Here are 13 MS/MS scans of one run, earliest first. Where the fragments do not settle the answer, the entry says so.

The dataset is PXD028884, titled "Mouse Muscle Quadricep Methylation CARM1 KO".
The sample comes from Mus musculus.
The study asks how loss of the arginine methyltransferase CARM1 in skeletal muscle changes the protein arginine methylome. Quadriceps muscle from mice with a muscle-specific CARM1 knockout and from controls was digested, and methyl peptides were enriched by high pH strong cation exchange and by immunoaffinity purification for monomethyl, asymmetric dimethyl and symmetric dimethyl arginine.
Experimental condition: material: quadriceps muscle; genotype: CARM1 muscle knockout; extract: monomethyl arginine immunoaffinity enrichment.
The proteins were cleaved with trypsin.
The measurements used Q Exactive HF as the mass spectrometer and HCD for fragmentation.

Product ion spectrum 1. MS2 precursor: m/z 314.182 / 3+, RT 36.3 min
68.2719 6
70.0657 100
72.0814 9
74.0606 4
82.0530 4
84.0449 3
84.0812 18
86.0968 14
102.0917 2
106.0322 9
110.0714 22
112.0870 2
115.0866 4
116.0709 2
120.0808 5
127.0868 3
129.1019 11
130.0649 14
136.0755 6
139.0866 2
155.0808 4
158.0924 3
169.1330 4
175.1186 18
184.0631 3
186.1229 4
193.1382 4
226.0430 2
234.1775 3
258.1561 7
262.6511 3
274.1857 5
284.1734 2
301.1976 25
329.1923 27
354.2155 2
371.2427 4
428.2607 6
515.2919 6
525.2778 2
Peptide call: R[+14.0157]SAPSGPVR
Match confidence: 0.90
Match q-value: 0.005
Matched peaks: 70.0657 [immonium P], 72.0814 [immonium V], 112.0870 [immonium R-NH3], 127.0868 [internal GP-CO], 155.0808 [internal GP], 158.0924 [y1-NH3], 175.1186 [y1], 186.1229 [y3++], 258.1561 [b2], 274.1857 [y2], 301.1976 [a3], 329.1923 [b3], 354.2155 [y3-NH3], 371.2427 [y3], 428.2607 [y4], 515.2919 [y5]

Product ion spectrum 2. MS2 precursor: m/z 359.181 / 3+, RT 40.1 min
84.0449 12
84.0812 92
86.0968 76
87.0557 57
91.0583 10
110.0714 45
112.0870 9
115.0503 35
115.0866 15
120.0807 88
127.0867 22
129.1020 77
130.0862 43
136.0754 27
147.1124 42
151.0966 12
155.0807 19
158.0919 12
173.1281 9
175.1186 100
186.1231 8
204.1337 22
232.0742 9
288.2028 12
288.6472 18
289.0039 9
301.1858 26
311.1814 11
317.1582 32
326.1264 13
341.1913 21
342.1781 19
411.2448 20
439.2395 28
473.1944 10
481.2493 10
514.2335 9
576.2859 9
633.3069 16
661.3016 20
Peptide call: GGGDR[+14.0157]GGFGPGK
Match confidence: 0.30
Close rivals: GGGD[+14.0157]RGGFGPGK, 0.05
Matched peaks for the leading candidate: 84.0812 [immonium K-NH3], 87.0557 [a2], 115.0503 [b2], 120.0807 [immonium F], 129.1020 [y1-H2O], 130.0862 [y1-NH3], 147.1124 [y1], 151.0966 [y3++], 186.1231 [y2-H2O], 204.1337 [y2], 301.1858 [y3], 481.2493 [y10++], 514.2335 [b6]

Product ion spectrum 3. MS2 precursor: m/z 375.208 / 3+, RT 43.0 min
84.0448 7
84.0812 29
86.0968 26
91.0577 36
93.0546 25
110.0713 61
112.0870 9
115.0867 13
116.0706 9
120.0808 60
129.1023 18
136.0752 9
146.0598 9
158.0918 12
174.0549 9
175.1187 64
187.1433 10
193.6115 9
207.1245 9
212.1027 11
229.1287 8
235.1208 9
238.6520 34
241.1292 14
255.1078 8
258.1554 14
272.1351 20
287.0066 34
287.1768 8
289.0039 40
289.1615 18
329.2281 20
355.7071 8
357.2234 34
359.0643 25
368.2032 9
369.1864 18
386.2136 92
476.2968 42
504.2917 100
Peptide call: SR[+14.0157]VFPHPNR
Match confidence: 0.90
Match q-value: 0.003
Matched peaks: 110.0713 [immonium H], 112.0870 [immonium R-NH3], 120.0808 [immonium F], 158.0918 [y1-NH3], 175.1187 [y1], 193.6115 [y3++], 207.1245 [internal PH-CO], 212.1027 [internal PN], 235.1208 [internal PH], 241.1292 [b2-NH3], 258.1554 [b2], 272.1351 [y2-NH3], 289.1615 [y2], 329.2281 [a3], 357.2234 [b3], 368.2032 [y3-H2O], 369.1864 [y3-NH3], 386.2136 [y3], 476.2968 [a4], 504.2917 [b4]

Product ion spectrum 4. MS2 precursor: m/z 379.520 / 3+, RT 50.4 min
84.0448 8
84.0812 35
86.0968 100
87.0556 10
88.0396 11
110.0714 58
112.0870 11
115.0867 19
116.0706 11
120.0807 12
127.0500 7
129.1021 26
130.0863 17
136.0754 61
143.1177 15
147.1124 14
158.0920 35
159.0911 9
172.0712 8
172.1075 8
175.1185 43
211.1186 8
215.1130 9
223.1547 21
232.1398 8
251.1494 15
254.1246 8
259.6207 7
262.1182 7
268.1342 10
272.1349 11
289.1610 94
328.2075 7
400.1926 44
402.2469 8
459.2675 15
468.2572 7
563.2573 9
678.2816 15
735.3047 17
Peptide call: no reliable match

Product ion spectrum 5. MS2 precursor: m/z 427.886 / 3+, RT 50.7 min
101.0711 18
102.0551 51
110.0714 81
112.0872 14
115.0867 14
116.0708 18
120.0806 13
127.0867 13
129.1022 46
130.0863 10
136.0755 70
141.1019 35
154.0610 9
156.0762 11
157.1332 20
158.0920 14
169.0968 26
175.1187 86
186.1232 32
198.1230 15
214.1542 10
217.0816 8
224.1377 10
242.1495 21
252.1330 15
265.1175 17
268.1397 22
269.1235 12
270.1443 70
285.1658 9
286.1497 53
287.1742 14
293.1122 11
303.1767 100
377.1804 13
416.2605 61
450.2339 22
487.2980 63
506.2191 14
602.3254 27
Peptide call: [+57.0215]-TKYETDAIQR
Match confidence: 0.60
Close rivals: TK[+57.0215]YETDAIQR, 0.10
Matched peaks for the leading candidate: 101.0711 [immonium Q], 102.0551 [immonium E], 112.0872 [immonium R-NH3], 136.0755 [immonium Y], 158.0920 [y1-NH3], 175.1187 [y1], 214.1542 [internal IQ-CO], 217.0816 [internal TD], 242.1495 [internal IQ], 265.1175 [internal YE-CO], 270.1443 [b2-NH3], 285.1658 [y2-H2O], 286.1497 [y2-NH3], 287.1742 [b2], 293.1122 [internal YE], 303.1767 [y2], 416.2605 [y3], 450.2339 [b3], 487.2980 [y4], 602.3254 [y5]

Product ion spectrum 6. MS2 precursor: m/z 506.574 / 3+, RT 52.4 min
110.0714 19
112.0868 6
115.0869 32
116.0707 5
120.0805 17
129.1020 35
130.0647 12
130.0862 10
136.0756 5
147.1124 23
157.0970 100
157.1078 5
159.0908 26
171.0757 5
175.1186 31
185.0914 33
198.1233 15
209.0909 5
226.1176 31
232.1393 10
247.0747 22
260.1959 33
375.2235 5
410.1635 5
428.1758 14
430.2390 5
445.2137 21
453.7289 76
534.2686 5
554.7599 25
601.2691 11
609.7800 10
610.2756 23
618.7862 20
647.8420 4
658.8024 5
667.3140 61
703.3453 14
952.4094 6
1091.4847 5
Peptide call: SPPQSDWSGSSR[+14.0157]GR
Match confidence: 0.35
Matched peaks: 112.0868 [immonium R-NH3], 157.0970 [a2], 157.1078 [y1-H2O], 159.0908 [immonium W], 175.1186 [y1], 185.0914 [b2], 198.1233 [internal PQ-CO], 226.1176 [internal PQ], 232.1393 [y2], 428.1758 [internal PQSD], 445.2137 [y8-NH3++], 453.7289 [y8++], 554.7599 [y10++], 609.7800 [y11-H2O++], 610.2756 [y11-NH3++], 618.7862 [y11++], 658.8024 [y12-NH3++], 667.3140 [y12++], 703.3453 [y7-NH3], 1091.4847 [y10-NH3]

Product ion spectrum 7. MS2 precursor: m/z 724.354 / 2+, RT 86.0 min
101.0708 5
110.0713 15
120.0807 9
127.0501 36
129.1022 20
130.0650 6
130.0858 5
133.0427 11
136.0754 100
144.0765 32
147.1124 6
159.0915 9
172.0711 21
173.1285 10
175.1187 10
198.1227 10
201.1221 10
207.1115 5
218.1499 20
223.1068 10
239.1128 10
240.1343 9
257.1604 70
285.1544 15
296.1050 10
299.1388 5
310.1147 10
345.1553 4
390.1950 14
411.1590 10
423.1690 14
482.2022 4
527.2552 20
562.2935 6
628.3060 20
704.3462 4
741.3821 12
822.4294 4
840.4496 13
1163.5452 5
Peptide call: [+57.0215]-NIC[+57.0215]YVITHGDAK
Match confidence: 0.90
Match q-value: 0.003
Matched peaks: 110.0713 [immonium H], 129.1022 [y1-H2O], 130.0858 [y1-NH3], 133.0427 [immonium C(cam)], 136.0754 [immonium Y], 144.0765 [a1], 147.1124 [y1], 172.0711 [b1], 201.1221 [y2-NH3], 218.1499 [y2], 239.1128 [internal TH], 257.1604 [a2], 285.1544 [b2], 310.1147 [internal HGD], 390.1950 [y4], 411.1590 [internal THGD], 423.1690 [internal C[+57.0215]YV], 527.2552 [y5], 628.3060 [y6], 741.3821 [y7], 840.4496 [y8], 1163.5452 [y10]

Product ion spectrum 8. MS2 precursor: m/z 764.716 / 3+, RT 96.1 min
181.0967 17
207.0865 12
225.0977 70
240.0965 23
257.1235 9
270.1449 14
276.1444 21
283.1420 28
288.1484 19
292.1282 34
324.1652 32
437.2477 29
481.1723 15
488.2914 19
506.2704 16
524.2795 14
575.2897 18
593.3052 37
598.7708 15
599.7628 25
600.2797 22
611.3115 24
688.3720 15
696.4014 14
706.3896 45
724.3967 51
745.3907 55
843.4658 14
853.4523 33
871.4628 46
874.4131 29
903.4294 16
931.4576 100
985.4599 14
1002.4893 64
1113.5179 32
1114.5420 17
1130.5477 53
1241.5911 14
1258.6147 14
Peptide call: HSVISSLFYQQAGEGAER[+14.0157]GNK
Match confidence: 0.85
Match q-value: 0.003
Matched peaks: 207.0865 [b2-H2O], 225.0977 [b2], 257.1235 [internal QQ], 292.1282 [internal YQ], 324.1652 [b3], 437.2477 [b4], 488.2914 [y4], 506.2704 [b5-H2O], 524.2795 [b5], 593.3052 [b6-H2O], 611.3115 [b6], 688.3720 [y6], 696.4014 [a7], 706.3896 [b7-H2O], 724.3967 [b7], 745.3907 [y7], 843.4658 [a8], 853.4523 [b8-H2O], 871.4628 [b8], 931.4576 [y9], 985.4599 [y10-NH3], 1002.4893 [y10], 1113.5179 [y11-NH3], 1130.5477 [y11], 1241.5911 [y12-NH3], 1258.6147 [y12]

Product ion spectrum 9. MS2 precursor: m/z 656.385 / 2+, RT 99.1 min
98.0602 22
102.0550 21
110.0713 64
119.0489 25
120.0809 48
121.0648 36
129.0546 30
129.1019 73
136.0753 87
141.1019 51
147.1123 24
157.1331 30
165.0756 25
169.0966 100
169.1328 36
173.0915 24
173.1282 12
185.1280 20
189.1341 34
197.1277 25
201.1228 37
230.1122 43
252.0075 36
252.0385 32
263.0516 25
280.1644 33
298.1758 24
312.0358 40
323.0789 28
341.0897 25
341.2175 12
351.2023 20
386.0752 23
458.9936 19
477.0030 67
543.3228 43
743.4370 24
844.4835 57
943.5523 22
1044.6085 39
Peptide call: APVTVTSLPASVR[+14.0157]
Match confidence: 0.90
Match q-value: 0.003
Matched peaks: 141.1019 [a2], 169.0966 [b2], 189.1341 [y1], 280.1644 [internal PVT-H2O], 298.1758 [internal PVT], 351.2023 [b4-H2O], 543.3228 [y5], 743.4370 [y7], 844.4835 [y8], 943.5523 [y9], 1044.6085 [y10]

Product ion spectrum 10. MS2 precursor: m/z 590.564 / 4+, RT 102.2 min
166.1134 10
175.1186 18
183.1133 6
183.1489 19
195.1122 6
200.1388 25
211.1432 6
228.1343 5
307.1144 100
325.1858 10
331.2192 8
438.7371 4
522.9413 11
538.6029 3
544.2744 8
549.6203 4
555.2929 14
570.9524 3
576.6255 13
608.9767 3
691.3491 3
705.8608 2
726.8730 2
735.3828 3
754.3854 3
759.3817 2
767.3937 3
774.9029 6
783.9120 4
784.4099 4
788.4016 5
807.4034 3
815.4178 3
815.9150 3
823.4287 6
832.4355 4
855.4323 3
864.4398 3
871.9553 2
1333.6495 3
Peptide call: unassigned

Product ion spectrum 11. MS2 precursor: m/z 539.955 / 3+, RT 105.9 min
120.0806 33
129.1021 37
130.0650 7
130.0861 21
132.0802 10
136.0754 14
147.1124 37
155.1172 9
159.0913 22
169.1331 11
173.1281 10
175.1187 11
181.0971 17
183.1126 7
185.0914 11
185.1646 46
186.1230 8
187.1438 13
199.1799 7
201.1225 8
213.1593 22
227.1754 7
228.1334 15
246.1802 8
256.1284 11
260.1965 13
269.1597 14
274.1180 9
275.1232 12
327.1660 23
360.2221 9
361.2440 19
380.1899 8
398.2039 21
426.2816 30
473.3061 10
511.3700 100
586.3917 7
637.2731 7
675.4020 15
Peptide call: N[+0.9840]WHHGLSAQILNVK
Match confidence: 0.80
Matched peaks: 129.1021 [y1-H2O], 130.0861 [y1-NH3], 147.1124 [y1], 159.0913 [immonium W], 246.1802 [y2], 274.1180 [a2], 360.2221 [y3], 473.3061 [y4], 586.3917 [y5]

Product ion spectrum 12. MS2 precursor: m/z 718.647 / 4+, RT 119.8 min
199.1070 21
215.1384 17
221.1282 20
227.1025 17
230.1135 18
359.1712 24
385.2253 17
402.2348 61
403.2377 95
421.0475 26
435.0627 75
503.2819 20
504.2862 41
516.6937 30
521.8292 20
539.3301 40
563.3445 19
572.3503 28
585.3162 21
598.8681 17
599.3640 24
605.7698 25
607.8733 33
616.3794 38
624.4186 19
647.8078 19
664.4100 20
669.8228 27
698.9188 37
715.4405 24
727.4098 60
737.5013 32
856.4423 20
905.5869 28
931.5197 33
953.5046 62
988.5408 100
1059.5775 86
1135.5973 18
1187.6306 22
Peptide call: GR[+14.0157]GILILPAHTALSVSSSGSPESTPLGPR
Match confidence: 0.35
Matched peaks: 521.8292 [b10++], 539.3301 [y5], 572.3503 [b11++], 598.8681 [b12-H2O++], 599.3640 [b12-NH3++], 607.8733 [b12++], 624.4186 [b6], 664.4100 [b13++], 698.9188 [b14-H2O++], 727.4098 [y7], 737.5013 [b7], 856.4423 [y8], 905.5869 [b9], 953.5046 [y9]

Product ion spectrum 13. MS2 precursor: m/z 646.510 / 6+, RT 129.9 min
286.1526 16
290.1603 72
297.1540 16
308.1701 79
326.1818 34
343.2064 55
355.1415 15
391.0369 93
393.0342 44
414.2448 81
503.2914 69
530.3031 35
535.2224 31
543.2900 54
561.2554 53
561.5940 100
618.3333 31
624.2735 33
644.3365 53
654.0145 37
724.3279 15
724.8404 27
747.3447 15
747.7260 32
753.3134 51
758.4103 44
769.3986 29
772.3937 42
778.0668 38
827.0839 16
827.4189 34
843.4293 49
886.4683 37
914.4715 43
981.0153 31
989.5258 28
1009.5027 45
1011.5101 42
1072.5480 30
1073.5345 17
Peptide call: HGLPGVGVTTSLRPPHHFSPPC[+57.0215]FVVALPAAGATEAPAR picked at isotope +2
Match confidence: 0.90
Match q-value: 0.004
Matched peaks: 290.1603 [b3-H2O], 297.1540 [internal PAAG], 308.1701 [b3], 326.1818 [y3-NH3], 343.2064 [y3], 355.1415 [internal PPC[+57.0215]], 414.2448 [y4], 543.2900 [y5], 618.3333 [b7], 644.3365 [y6], 772.3937 [y8], 778.0668 [b22+++], 827.0839 [b23+++], 827.4189 [b23+++ iso1], 843.4293 [y9], 914.4715 [y10], 981.0153 [b19-NH3++], 989.5258 [b19++], 1011.5101 [y11]